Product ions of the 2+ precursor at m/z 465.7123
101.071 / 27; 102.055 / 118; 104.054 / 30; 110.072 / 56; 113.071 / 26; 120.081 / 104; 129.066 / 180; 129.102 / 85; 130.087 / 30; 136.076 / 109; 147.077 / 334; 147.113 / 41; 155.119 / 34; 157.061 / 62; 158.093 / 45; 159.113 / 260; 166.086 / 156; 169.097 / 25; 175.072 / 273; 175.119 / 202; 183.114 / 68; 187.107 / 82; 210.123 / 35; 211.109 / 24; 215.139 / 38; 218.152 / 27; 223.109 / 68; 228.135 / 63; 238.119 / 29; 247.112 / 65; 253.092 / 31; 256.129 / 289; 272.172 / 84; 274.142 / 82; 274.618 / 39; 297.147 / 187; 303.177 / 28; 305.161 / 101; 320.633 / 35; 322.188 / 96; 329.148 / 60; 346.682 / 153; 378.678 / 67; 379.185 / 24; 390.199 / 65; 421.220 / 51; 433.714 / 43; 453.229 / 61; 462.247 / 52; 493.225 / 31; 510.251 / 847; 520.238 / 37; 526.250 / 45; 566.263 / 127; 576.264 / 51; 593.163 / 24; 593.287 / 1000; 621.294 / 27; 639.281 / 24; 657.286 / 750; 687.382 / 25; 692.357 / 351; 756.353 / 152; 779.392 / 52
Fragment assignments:
175.119  y1
322.188  y2
453.229  y3
510.251  y4
657.286  y5
329.148  y5++
756.353  y6
378.678  y6++
175.072  b2
274.142  b3
158.093  y1-NH3
305.161  y2-NH3
493.225  y4-NH3
593.287  y5-CH4SO
297.147  y5-CH4SO++
320.633  y5-NH3++
692.357  y6-CH4SO
346.682  y6-CH4SO++
779.392  y7-CH4SO
157.061  b2-H2O
256.129  b3-H2O
147.077  a2
433.714  precursor-CH4SO++
159.113  internal SV-CO
169.097  internal SV-H2O
187.107  internal SV
247.112  internal VM[Oxidation]
104.054  M immonium
120.081  F immonium
Peptide candidates:
  SSVM[Oxidation]GMFR [near certain]
PTMs: oxidation on M4; Chemical formula: C38H63N11O12S2; Precursor error: +0.1 ppm; Share of listed intensity explained: 75%; Bond coverage: 6 of 7; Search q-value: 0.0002; Precursor neutral mass: 929.410 Da; Order not fixed by the main ion series: none

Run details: Species of origin: Bombyx mori. Conditions of this sample: material: whole animal; time: pupa, day 3 post-pupation; stage: pupa. The proteins were cleaved with trypsin. Instrument: Orbitrap Exploris 480 (fragmentation by HCD).